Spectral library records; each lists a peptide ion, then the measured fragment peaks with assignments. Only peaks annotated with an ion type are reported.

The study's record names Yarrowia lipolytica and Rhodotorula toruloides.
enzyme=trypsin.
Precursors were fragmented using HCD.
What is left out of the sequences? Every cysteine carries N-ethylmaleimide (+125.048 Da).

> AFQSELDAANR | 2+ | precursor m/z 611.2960
120.080	17	Imm-F
175.118	4	y1
191.117	40	a2
198.087	4	internal-QS-H2O
216.097	3	internal-QS
219.112	16	b2
276.133	7	internal-FQ
289.161	5	y2
347.171	11	b3
360.197	8	y3
431.235	27	y4
434.202	5	b4
493.238	42	y9-H2O²⁺
493.733	3	y9-NH3²⁺
502.244	10	y9²⁺
545.234	5	b5-H2O
546.261	33	y5
563.244	4	b5
659.345	37	y6
788.387	26	y7
857.411	5	y8-H2O
858.391	3	y8-NH3
875.420	100	y8
985.463	5	y9-H2O
986.451	17	y9-NH3
1003.477	31	y9
Match probability: 99%

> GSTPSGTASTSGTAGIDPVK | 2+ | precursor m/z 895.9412
147.111	12	y1
228.096	14	b3-H2O
343.233	42	y3
357.174	10	internal-AGID
414.197	14	internal-PSGTA
458.262	20	y4
628.370	15	y6
764.379	14	y17-H2O²⁺
773.393	100	y17²⁺
814.913	35	y18-H2O²⁺
823.915	20	y18²⁺
944.502	28	y10
1045.550	19	y11
1132.581	66	y12
1203.611	45	y13
1361.697	24	y15
1448.725	16	y16
1545.768	32	y17
Match probability: 99%